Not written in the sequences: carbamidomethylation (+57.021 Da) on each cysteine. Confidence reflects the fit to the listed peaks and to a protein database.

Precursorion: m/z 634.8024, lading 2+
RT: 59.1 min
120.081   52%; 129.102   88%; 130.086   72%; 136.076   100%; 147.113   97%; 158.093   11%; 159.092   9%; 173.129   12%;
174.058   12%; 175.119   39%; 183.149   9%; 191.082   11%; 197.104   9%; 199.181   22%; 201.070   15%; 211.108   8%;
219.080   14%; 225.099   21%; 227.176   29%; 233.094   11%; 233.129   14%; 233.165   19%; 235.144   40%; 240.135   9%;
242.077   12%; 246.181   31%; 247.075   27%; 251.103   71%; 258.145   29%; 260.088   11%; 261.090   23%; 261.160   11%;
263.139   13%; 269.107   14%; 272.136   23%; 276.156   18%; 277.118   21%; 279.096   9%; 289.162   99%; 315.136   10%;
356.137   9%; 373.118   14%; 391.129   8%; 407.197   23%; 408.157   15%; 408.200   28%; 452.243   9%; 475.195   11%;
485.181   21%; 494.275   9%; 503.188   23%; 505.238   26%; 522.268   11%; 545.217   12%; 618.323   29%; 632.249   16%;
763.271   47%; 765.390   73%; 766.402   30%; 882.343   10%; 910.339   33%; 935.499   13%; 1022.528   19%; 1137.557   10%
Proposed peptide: MDSGIFITDNR
Reliability: 99%
PTMs: none | Error: +2.8 ppm | Intensity explained: 32% | Bonds covered: 9 of 10 | Neutral mass: 1267.590 Da | Order not shown by the fragments: T8-D9
Annotated peaks: 175.119 y1+; 289.162 y2+; 505.238 y4+; 618.323 y5+; 765.390 y6+; 935.499 y8+; 1022.528 y9+; 1137.557 y10+; 247.075 b2+; 391.129 b4+; 158.093 y1-NH3+; 272.136 y2-NH3+; 373.118 b4-H2O+; 219.080 a2+; 240.135 internal-SGI-H2O; 242.077 internal-DSG-H2O; 258.145 internal-SGI; 260.088 internal-DSG; 120.081 imm. F

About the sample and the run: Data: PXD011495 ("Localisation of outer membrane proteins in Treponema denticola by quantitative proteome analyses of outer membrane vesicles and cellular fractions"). Taxon: Treponema denticola ATCC 35405. Recorded for this sample: strain: ATCC 35405. Digestion enzyme: trypsin. The instrument in this experiment was Q Exactive; ions were fragmented by HCD.